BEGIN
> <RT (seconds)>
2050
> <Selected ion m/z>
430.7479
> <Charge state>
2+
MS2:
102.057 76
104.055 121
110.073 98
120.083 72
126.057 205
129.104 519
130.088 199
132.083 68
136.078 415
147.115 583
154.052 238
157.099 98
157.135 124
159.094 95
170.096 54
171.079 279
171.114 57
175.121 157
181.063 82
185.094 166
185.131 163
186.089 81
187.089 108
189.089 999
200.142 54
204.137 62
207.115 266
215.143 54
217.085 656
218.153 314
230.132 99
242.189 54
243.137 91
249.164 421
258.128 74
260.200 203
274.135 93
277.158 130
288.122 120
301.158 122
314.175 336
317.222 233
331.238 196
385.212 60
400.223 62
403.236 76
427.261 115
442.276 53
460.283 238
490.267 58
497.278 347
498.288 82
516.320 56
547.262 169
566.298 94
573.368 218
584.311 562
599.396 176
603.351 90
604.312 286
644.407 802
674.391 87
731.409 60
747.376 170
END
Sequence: SEAIEIAK
Probability correct: 99%
Mods: none; Chemical formula: C37H65N9O14; Monoisotopic mass: 859.4651 Da; Mass error: +18.7 ppm; Explained intensity: 44%; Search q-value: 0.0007; Neutral mass: 859.481 Da; Order not fixed by the main ion series: S1-E2
Annotation: y1 147.115, y2 218.153, y3 331.238, y4 460.283, y5 573.368, y6 644.407, b2 217.085, b3 288.122, y1-H2O 129.104, y1-NH3 130.088, y2-H2O 200.142, y4-H2O 442.276, a2 189.089, int(EAI) 314.175, int(AIEI) 427.261, immonium E 102.057
Likely co-fragmented peptide: ANASILDR, 2+, precursor 430.24. Ions: y1 175.121, b2 186.089, y3 403.236, y4 516.320, y5 603.351, y6 674.391

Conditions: The digesting enzyme was trypsin. MS2 spectra: HCD, acquired on Q Exactive HF-X.